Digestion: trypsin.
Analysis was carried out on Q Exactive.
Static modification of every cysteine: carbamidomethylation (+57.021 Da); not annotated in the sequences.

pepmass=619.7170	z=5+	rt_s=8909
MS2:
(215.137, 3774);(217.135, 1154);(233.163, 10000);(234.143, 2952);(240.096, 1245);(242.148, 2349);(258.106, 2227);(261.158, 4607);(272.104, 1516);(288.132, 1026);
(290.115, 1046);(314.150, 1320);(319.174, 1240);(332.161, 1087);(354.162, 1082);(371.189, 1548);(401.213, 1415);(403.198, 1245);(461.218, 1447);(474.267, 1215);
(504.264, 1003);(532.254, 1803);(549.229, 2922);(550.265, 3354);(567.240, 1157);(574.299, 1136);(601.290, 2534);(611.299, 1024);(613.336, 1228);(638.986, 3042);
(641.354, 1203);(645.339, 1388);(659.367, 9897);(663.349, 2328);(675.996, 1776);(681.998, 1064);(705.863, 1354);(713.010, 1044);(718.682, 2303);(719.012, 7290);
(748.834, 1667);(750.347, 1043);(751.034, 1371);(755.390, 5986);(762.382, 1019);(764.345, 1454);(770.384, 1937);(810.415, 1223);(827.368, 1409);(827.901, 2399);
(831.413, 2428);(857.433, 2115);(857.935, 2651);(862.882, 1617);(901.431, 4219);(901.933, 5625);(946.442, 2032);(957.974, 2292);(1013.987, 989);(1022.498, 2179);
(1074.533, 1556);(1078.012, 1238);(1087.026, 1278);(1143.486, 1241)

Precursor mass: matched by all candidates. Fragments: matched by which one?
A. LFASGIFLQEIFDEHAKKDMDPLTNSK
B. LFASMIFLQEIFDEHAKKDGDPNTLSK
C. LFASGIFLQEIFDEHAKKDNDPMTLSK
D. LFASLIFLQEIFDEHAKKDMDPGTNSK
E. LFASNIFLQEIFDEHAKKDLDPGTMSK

(B)

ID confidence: 99%
Ions assigned:
- 234.143: y2
- 659.367: y6
- 831.413: y8
- 946.442: y9
- 1074.533: y10
- 705.863: y13++
- 770.384: y14++
- 827.901: y15++
- 901.431: y16++
- 601.290: y16+++
- 957.974: y17++
- 638.986: y17+++
- 1022.498: y18++
- 681.998: y18+++
- 762.382: y20+++
- 261.158: b2
- 550.265: b5
- 663.349: b6
- 810.415: b7
- 641.354: y6-H2O
- 1013.987: y18-NH3++
- 1078.012: y19-NH3++
- 401.213: b4-H2O
- 532.254: b5-H2O
- 645.339: b6-H2O
- 233.163: a2
- 215.137: TL internal
- 240.096: QE-H2O internal
- 242.148: LQ internal
- 258.106: QE internal
- 272.104: ASM-H2O internal
- 290.115: ASM internal
- 314.150: SMI-H2O internal
- 332.161: SMI internal
- 371.189: LQE internal
- 403.198: ASMI internal
- 901.933: y16++ isotope